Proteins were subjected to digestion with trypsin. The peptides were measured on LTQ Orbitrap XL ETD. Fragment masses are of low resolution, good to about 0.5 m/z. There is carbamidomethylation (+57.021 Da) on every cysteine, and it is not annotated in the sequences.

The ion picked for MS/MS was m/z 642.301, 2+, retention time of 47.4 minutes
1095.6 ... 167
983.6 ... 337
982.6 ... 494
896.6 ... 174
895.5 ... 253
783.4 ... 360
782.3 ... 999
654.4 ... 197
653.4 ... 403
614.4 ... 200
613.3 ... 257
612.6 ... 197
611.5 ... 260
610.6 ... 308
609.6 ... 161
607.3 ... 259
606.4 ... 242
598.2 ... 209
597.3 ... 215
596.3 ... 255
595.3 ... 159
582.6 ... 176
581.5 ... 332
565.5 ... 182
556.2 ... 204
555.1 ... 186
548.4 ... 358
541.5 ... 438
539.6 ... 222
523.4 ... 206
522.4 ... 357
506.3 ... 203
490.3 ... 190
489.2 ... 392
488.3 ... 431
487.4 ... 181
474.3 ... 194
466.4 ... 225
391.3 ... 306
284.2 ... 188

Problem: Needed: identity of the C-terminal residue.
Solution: The residue is arginine (R).

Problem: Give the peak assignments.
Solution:
y3 +SER 391.3
y4 +M 522.4
y5 +M 653.4
y6 +E 782.3
y7 +L 895.5
y8 +S 982.6
y9 +L 1095.6
y9++ 548.4
b3-H2O 284.2
b6-H2O 613.3
y5 isotope 654.4
y6 isotope 783.4
y7 isotope 896.6
y8 isotope 983.6

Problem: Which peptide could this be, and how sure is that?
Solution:
#1 TSLSLEMMSER: 0.99

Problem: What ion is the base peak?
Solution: mz=782.3; ion=y6; description=the last 6 residues (EMMSER), charge 1+

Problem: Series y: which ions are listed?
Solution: y3, y4, y5, y6, y7, y8 and y9.

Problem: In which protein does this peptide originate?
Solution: Glutamate dehydrogenase (TCDM_03103, V5B4M0), residues 349 to 359.